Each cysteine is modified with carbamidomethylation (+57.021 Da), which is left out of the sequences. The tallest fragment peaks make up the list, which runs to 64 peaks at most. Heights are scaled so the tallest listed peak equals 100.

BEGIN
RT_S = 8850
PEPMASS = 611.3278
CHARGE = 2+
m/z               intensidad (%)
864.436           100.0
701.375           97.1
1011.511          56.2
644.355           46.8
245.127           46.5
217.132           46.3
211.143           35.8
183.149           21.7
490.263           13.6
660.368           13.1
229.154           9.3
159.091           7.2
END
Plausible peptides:
#1 LPFYGPMAAVR [80%]
#2 IPFYGPMAAVR [5%]
Measured neutral mass: 1220.641 Da
Identified fragments under the best match: y6 = 644.36, y7 = 701.38, y8 = 864.44, y9 = 1011.51, b2 = 211.14, a2 = 183.15, internal PF-CO = 217.13, internal PF = 245.13

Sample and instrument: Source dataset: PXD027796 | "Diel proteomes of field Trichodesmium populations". Sample conditions: organism: Trichodesmium; material: colonies of mixed morphology; setting: open ocean surface, subtropical Atlantic; extract: SDS protein extract, tryptic digest. Proteins were subjected to digestion with trypsin. Source instrument: Q Exactive HF.